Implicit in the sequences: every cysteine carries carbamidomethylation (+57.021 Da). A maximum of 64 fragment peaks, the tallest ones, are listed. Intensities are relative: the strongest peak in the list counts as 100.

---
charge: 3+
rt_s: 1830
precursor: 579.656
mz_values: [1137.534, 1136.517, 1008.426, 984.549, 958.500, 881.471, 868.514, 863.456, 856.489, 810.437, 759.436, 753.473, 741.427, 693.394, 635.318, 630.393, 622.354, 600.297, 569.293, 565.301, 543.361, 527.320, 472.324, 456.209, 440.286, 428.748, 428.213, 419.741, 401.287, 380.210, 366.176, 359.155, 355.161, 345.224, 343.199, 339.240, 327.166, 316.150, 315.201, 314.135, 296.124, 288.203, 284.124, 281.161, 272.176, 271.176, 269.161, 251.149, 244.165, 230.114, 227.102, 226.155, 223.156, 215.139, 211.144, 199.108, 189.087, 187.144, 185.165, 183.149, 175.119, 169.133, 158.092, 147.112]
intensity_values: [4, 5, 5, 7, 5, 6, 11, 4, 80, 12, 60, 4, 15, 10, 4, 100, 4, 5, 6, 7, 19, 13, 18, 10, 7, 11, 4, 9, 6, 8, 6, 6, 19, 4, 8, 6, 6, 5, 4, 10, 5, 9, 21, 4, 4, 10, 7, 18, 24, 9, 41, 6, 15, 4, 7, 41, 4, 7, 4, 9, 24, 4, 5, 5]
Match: STKPLPEGAPESAAIIR
Probability correct: 99%
Chemical formula: C76H129N21O25
Share of listed intensity explained: 77%
Cleavages seen: 12 of 16
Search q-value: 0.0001
Residues the ladder does not order: S1-T2, K3-L5, P6-E7
Ions assigned:
- y1, 175.119
- y2, 288.203
- y3, 401.287
- y4, 472.324
- y5, 543.361
- y6, 630.393
- y7, 759.436
- y8, 856.489
- y8^2+, 428.748
- y10, 984.549
- b2, 189.087
- b5, 527.320
- b8, 810.437
- b9, 881.471
- y1-17, 158.092
- y2-17, 271.176
- y7-18, 741.427
- y8-18^2+, 419.741
- b4-17^2+, 199.108
- b9-18, 863.456
- int(PL-28), 183.149
- int(PL), 211.144
- int(KP), 226.155
- int(PE), 227.102
- int(SAA), 230.114
- int(PEG), 284.124
- int(PES-18), 296.124
- int(PES), 314.135
- int(KPL), 339.240
- int(SAAI), 343.199
- int(PEGA), 355.161
- int(ESAA), 359.155
- int(TKPL), 440.286
- int(PESAA), 456.209
- int(PLPEGA), 565.301
- int(PESAAI), 569.293

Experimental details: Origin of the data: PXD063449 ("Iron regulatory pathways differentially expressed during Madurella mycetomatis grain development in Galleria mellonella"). Sampled organism(s): Madurella mycetomatis. Sample conditions: strain: MM55; material: mycelia; treatment: iron limitation; time: 7 days; medium: iron-deplete yeast nitrogen base with glucose and glutamine, pH 6.5; extract: SDS lysate, FASP tryptic digest. Protein cleavage by trypsin. The peptide ions were fragmented by HCD; the mass spectrometer was Q Exactive.